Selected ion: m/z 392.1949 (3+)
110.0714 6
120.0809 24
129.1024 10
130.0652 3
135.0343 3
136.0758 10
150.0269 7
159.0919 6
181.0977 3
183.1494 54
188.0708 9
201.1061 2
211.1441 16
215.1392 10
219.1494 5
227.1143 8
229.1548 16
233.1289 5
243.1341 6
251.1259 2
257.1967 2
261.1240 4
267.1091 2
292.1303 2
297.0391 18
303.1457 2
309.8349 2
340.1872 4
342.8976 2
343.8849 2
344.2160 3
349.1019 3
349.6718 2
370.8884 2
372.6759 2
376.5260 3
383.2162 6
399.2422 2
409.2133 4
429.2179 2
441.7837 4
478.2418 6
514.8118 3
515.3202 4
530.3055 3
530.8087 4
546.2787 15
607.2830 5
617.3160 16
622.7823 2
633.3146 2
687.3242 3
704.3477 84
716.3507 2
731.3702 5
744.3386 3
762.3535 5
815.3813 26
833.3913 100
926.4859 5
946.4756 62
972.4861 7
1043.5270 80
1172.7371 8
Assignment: MPLESAYRHA
Chance of being right: 0.99
PTMs: none; Molecular formula: C51H79N15O15S; Calculated monoisotopic mass: 1173.5601 Da; Precursor mass error: +2.4 ppm; Intensity explained: 71%; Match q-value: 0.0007; Observed mass: 1173.563 Da
Fragment matches: 227.11: y2, 383.22: y3, 546.28: y4, 617.32: y5, 704.35: y6, 833.39: y7, 946.48: y8, 1043.53: y9, 687.32: y6-17, 815.38: y7-18, 201.11: a2, 183.15: PL-28 internal, 211.14: PL internal, 215.14: LE-28 internal, 243.13: LE internal, 340.19: PLE internal, 478.24: SAYR internal, 110.07: imm(H), 136.08: imm(Y)

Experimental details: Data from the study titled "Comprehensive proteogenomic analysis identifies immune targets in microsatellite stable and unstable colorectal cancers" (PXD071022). Source organism: Homo sapiens. Conditions of this sample: material: primary tumor tissue (colon); clinical group: colorectal adenocarcinoma; extract: HLA class I peptides (W6/32 immunoprecipitation). Peptides analyzed as is, no protease digest. Spectrometer: Orbitrap Ascend.